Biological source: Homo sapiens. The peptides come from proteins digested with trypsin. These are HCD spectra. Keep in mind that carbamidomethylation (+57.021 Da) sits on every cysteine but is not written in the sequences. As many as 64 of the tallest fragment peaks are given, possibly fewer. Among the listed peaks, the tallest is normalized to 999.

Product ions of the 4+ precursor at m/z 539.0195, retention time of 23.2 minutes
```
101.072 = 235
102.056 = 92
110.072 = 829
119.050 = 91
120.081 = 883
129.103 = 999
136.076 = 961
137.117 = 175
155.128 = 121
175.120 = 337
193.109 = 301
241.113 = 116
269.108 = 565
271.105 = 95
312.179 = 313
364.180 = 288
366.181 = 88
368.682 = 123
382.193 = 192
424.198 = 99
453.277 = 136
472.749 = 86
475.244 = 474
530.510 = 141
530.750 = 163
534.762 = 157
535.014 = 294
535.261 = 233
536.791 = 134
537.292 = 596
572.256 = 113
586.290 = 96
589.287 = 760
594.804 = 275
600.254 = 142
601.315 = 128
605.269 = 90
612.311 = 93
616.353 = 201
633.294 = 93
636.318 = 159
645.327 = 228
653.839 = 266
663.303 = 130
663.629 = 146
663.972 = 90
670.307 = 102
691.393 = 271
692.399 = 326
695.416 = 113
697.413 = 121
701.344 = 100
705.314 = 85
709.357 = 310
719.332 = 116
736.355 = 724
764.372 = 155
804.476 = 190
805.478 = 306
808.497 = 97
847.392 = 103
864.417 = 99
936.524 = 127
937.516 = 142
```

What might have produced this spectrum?
KKEMVKAEEDTQFNYHR, secure

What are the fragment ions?
| m/z | ion |
|---|---|
| 129.103 | b2²⁺ |
| 136.076 | Imm-Y |
| 120.081 | Imm-F |
| 110.072 | Imm-H |
| 589.287 | y4 |
| 736.355 | y5 |
| 537.292 | b9²⁺ |
| 475.244 | y3 |
| 175.120 | y1 |
| 312.179 | y2 |
| 709.357 | b12²⁺ |
| 535.014 | precursor-NH3⁴⁺+i |
| 594.804 | b10²⁺ |
| 101.072 | Imm-Q |
| 535.261 | precursor-NH3⁴⁺+2i |
| 645.327 | b11²⁺ |
| 616.353 | b5 |
| 636.318 | b11-H2O²⁺ |
| 534.762 | precursor-NH3⁴⁺ |
| 368.682 | y5²⁺ |
| 719.332 | y5-NH3 |
| 572.256 | y4-NH3 |
| 847.392 | y6-NH3 |
| 864.417 | y6 |
| 424.198 | y6-NH3²⁺ |
| 586.290 | b10-NH3²⁺ |
| 102.056 | Imm-E |
| 605.269 | y9²⁺ |
| 705.314 | y11²⁺ |

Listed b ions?
b2, b5, b9, b10, b11 and b12.

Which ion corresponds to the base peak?
The peak at m/z 129.103 is b2²⁺: the first 2 residues (KK), charge 2+.

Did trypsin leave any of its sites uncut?
Missed cleavages: 3; C-terminal to K1, K2 and K6.

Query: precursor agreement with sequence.
Computed m/z 539.0166, giving +5.5 ppm error.